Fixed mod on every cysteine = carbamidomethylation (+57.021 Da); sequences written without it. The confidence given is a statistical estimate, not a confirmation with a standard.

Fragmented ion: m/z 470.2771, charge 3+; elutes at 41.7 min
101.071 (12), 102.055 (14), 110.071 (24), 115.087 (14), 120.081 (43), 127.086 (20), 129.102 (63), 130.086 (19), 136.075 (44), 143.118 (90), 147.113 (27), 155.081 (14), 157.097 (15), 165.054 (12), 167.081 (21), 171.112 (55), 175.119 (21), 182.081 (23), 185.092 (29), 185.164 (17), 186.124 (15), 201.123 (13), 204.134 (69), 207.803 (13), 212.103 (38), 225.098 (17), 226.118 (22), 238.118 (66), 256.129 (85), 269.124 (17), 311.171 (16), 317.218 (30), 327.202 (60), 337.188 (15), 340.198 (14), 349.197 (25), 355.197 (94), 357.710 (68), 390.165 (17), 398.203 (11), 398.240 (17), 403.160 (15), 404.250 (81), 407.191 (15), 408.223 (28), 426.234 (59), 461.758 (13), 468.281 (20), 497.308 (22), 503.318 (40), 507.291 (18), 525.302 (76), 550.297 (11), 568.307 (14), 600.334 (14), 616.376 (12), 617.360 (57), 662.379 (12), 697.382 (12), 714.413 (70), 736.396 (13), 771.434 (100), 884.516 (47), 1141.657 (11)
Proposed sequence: VAPSAVLGPNVSIGK (prob. 99%)
PTMs: none
Molecular formula: C63H109N17O19
Precursor error: +0.6 ppm
Matched intensity: 81%
Bond coverage: 13 of 14
Source protein: Mannose-1-phosphate guanylyltransferase regulatory subunit alpha (GMPPA, Q96IJ6)
Residues: 295-309
Precursor neutral mass: 1407.809 Da
Order not fixed by the main ion series: V1-A2
Peak identities: 127.086 internal GP-CO, 129.102 y1-H2O, 130.086 y1-NH3, 143.118 a2, 147.113 y1, 155.081 internal GP, 157.097 internal PS-CO, 167.081 internal PS-H2O, 171.112 b2, 185.092 internal PS, 186.124 y2-H2O, 201.123 internal SI, 204.134 y2, 212.103 internal PN, 238.118 internal APS-H2O, 256.129 internal APS, 269.124 internal GPN, 311.171 internal PNV, 317.218 y3, 327.202 a4, 337.188 b4-H2O, 349.197 y7-NH3^2, 355.197 b4, 357.710 y7^2, 398.203 internal PNVS, 398.240 a5, 404.250 y4, 408.223 b5-H2O, 426.234 b5, 468.281 internal PSAVL, 497.308 a6, 503.318 y5, 507.291 b6-H2O, 525.302 b6, 568.307 internal PNVSIG, 600.334 y6-NH3, 617.360 y6, 697.382 y7-NH3, 714.413 y7, 771.434 y8, 884.516 y9, 1141.657 y12

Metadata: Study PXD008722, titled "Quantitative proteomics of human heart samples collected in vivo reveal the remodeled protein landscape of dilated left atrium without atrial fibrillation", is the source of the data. The sample originates from Homo sapiens. Experimental condition: material: right atrium biopsy; clinical group: mitral valve regurgitation; fraction: 3. enzyme=trypsin. Run on Q Exactive, fragmented with HCD.